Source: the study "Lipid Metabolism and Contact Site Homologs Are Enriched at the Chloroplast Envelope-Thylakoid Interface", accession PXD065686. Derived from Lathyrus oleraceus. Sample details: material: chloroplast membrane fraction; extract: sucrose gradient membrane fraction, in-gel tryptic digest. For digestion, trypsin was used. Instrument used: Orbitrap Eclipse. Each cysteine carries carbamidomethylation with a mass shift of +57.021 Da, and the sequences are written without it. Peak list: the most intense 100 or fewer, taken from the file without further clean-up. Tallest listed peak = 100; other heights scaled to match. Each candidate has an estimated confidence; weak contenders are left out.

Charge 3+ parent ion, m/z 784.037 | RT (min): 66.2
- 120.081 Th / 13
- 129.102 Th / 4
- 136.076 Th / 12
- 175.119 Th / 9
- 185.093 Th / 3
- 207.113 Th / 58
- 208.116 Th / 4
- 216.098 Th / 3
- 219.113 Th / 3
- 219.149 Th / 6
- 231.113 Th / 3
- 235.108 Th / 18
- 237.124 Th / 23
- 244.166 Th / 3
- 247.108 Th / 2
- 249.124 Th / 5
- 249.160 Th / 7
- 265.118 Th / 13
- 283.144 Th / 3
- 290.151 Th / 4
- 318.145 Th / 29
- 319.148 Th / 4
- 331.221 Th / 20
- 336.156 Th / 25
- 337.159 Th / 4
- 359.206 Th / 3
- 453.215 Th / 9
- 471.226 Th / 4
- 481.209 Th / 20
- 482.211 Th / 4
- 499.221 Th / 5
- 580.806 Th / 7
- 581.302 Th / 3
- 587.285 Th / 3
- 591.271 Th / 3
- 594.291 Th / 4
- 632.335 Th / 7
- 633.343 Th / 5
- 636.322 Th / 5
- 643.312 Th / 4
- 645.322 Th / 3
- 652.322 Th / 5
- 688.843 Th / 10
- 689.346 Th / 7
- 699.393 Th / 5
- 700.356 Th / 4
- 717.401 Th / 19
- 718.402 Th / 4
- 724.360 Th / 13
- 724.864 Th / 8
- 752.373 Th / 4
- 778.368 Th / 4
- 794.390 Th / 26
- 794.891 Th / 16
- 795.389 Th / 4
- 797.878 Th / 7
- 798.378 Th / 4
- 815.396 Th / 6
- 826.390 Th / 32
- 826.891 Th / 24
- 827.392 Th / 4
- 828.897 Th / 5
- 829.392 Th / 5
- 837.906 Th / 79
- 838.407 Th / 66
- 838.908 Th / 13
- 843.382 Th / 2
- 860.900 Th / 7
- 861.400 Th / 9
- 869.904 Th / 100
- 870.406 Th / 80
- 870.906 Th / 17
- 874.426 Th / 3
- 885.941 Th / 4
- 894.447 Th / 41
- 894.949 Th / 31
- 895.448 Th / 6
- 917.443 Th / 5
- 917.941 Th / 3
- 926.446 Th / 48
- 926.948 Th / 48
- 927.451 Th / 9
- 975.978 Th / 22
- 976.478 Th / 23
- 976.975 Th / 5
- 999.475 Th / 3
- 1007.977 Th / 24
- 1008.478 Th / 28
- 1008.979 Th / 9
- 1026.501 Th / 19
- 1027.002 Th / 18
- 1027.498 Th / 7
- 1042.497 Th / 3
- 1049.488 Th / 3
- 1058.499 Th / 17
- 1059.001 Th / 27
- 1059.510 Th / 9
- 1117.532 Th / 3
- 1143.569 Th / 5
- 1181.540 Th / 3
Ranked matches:
- SFTYISGM(+15.99)ASETNIDLASDRR 99%
Chemical formula: C98H156N28O37S
Calculated monoisotopic mass: 2349.0907 Da
Bond coverage: 13 of 20
Protein: Uncharacterized protein (KIW84_050541, A0A9D4WK44)
Position in protein: 176-196
Organism: Pisum sativum
Precursor neutral mass: 2349.089 Da
Residues the ladder does not order: S1-F2, T12-D15, L16-D19
Peaks accounted for: 120.081 imm F, 136.076 imm Y, 175.119 y1, 207.113 a2, 208.116 a2 13C, 216.098 int(TN), 231.113 int(FT-H2O), 235.108 b2, 237.124 int(TY-CO), 247.108 int(TY-H2O), 249.124 int(FT), 265.118 int(TY), 318.145 b3-H2O, 319.148 b3-H2O 13C, 331.221 y2, 336.156 b3, 337.159 b3 13C, 359.206 y6++, 471.226 a4, 481.209 b4-H2O, 482.211 b4-H2O 13C, 499.221 b4, 580.806 y10++, 581.302 y10++ 13C, 587.285 y5-NH3, 594.291 b5-H2O, 636.322 y11-H2O++, 645.322 y11++, 688.843 y12++, 689.346 y12++ 13C, 699.393 y6-H2O, 717.401 y6, 718.402 y6 13C, 724.360 y13++, 724.864 y13++ 13C, 778.368 precursor-NH3+++, 794.390 y15-CH4SO++, 794.891 y15-CH4SO++ 13C, 795.389 y15-CH4SO++ 13C2, 797.878 y14++, 798.378 y14++ 13C, 815.396 y7-NH3, 826.390 y15++, 826.891 y15++ 13C, 827.392 y15++ 13C2, 837.906 y16-CH4SO++, 838.407 y16-CH4SO++ 13C, 838.908 y16-CH4SO++ 13C2, 860.900 y16-H2O++, 861.400 y16-NH3++, 869.904 y16++, 870.406 y16++ 13C, 870.906 y16++ 13C2, 894.447 y17-CH4SO++, 894.949 y17-CH4SO++ 13C, 895.448 y17-CH4SO++ 13C2, 917.443 y17-H2O++, 917.941 y17-H2O++ 13C, 926.446 y17++, 926.948 y17++ 13C, 927.451 y17++ 13C2, 975.978 y18-CH4SO++, 976.478 y18-CH4SO++ 13C, 976.975 y18-CH4SO++ 13C2, 999.475 y18-NH3++, 1007.977 y18++, 1008.478 y18++ 13C, 1008.979 y18++ 13C2, 1026.501 y19-CH4SO++, 1027.002 y19-CH4SO++ 13C, 1027.498 y19-CH4SO++ 13C2, 1049.488 y19-H2O++, 1058.499 y19++, 1059.001 y19++ 13C, 1059.510 y19++ 13C2, 1143.569 y10-NH3